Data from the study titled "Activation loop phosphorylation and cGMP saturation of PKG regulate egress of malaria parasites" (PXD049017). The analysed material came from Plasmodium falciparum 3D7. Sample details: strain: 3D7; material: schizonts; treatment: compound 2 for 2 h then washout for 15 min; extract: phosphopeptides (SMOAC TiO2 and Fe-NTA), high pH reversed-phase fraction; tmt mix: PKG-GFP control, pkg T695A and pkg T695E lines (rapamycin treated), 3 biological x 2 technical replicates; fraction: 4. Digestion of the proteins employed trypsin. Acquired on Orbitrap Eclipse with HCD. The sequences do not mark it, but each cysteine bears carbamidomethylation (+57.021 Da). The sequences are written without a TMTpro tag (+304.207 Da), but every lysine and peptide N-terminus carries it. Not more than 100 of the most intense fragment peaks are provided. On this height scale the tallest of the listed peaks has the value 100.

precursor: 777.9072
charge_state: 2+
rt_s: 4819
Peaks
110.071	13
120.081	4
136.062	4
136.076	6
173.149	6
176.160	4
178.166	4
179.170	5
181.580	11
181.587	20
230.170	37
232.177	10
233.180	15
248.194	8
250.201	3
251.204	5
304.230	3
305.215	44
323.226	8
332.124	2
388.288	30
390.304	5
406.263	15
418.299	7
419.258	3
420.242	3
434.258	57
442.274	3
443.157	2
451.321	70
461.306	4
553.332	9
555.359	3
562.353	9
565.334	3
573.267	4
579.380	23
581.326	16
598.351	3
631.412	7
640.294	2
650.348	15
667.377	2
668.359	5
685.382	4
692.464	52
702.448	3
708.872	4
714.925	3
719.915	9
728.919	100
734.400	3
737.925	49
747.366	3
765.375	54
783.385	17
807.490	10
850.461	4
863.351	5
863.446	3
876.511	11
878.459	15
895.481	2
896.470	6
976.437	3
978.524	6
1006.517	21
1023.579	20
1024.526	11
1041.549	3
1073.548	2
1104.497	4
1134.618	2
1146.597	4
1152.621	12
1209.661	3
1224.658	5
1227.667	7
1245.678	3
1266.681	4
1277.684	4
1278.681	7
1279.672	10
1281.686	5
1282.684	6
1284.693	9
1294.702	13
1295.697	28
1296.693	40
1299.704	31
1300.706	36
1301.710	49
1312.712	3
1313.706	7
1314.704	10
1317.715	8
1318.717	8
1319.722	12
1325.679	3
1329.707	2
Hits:
- EFS(ph)DLQK [almost certain]
Mods: phosphorylation on S3; Calculated mass: 1553.7988 Da; Mass error: +0.7 ppm; Matched intensity: 44%; Bonds covered: 6 of 6; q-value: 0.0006; Stretches of unproven order: none
Assignments: 728.919: p-H3PO4++, 451.321: y1, 434.258: b1, 765.375: b4-H3PO4, 692.464: y3, 305.215: tag ion, 579.380: y2, 1006.517: b6-H3PO4, 1023.579: y6-H3PO4, 581.326: b2, 878.459: b5-H3PO4, 650.348: b3-H3PO4, 406.263: a1, 876.511: y5-H3PO4, 807.490: y4, 553.332: a2, 562.353: y2-NH3, 863.351: b4, 120.081: immonium F, 1104.497: b6, 976.437: b5